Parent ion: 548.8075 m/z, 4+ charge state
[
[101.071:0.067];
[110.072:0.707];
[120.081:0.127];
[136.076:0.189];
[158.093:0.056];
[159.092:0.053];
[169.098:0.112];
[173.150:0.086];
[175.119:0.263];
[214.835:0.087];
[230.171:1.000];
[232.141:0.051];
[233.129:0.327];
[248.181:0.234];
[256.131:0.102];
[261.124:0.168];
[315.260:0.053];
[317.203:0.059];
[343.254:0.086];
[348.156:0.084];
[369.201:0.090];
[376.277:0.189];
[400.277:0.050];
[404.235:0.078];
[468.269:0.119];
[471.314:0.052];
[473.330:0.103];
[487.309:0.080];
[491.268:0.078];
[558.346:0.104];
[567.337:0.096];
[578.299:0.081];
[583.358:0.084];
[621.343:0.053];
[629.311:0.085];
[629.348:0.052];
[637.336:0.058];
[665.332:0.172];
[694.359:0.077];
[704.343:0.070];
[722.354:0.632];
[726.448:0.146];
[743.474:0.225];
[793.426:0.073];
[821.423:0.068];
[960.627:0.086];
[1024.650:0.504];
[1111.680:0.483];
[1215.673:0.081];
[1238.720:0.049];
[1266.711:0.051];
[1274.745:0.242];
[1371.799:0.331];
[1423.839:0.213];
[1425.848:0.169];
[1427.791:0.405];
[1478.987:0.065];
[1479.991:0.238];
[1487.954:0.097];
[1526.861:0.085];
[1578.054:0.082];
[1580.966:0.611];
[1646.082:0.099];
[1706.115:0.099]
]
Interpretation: [TMT6plex]-SSSSSGVPYSPAIPNK[TMT6plex]R
Probability correct: 99%
Close rivals: none close
Chemical formula: C90[13C]8H160N24[15N]2O30
Precursor mass error: +0.3 ppm
Share of listed intensity explained: 47%
Bonds covered: 12 of 16
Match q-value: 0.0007
Protein: Exocyst complex component 7 (EXOC7, Q9UPT5)
Species: Homo sapiens
Residues the ladder does not order: P11-I13, P14-K16
What each peak is: y1 (175.119) | y4 (743.474) | y7 (1024.650) | y8 (1111.680) | y9 (1274.745) | y10 (1371.799) | b1 (317.203) | b2 (404.235) | b3 (491.268) | b4 (578.299) | b5 (665.332) | b6 (722.354) | b7 (821.423) | y1-17 (158.093) | y4-17 (726.448) | b6-18 (704.343) | a5 (637.336) | a6 (694.359) | a7 (793.426) | int(SPA) (256.131) | int(PYS) (348.156) | immonium Y (136.076) | tag ion (230.171)

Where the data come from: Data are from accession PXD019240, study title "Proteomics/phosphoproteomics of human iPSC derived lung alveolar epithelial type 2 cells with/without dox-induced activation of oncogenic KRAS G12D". The analysed material came from Homo sapiens. Conditions of this sample: strain: iPSC line with NKX2-1 GFP and SFTPC tdTomato reporters; material: iPSC-derived alveolar epithelial type 2 cells; genotype: doxycycline-inducible KRAS G12D in AAVS1; extract: whole proteome; tmt mix: doxycycline vs vehicle. Proteolysis was carried out with trypsin. Mass spectrometer used: Q Exactive HF-X. Multiply charged fragments may be listed at their singly charged m/z, since the data were charge-deconvoluted.